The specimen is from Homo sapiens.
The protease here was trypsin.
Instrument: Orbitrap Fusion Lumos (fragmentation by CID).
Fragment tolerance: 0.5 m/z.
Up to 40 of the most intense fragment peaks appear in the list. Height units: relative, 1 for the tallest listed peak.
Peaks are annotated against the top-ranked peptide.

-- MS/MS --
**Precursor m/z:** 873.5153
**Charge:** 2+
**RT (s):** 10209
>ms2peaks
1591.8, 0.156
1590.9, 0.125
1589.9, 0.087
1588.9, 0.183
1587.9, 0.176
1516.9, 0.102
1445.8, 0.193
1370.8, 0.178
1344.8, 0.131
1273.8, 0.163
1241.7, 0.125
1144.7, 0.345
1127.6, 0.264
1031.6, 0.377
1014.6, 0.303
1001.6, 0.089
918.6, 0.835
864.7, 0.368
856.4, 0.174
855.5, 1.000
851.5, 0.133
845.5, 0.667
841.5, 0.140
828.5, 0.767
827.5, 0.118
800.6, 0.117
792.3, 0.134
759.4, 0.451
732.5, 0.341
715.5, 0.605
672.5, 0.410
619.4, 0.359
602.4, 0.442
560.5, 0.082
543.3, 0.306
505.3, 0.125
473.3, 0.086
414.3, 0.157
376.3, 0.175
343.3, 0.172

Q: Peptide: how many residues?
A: Residue count: 11.

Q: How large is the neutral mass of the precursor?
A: By the relation M = (m/z − 1.00728) × 2, M is 1745.016 Da.

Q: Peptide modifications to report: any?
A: Reportable modification: yes; a TMT 6/10/11-plex tag on the N-terminus and a TMT 6/10/11-plex tag on K11.

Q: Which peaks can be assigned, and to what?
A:
376.3  y1
505.3  y2
619.4  y3
732.5  y4
918.6  y5
1031.6  y6
1144.7  y7
1273.8  y8
1344.8  y9
1445.8  y10
473.3  b3
602.4  b4
715.5  b5
828.5  b6
1014.6  b7
1127.6  b8
1241.7  b9
1370.8  b10
800.6  a6
864.7  precursor-H2O++

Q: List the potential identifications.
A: (tmt)-ATAELIWLNEK(tmt)
Estimated probability: 99%

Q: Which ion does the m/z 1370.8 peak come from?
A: You are looking at b10 at m/z 1370.8, which corresponds to the first 10 residues (ATAELIWLNE), charge 1+.

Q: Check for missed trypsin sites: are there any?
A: It has none.

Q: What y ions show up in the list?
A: y1, y2, y3, y4, y5, y6, y7, y8, y9 and y10.

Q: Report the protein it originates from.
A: Microtubule-actin cross-linking factor 1, isoforms 1/2/3/4/5 (MACF1, Q9UPN3), residues 689 to 699.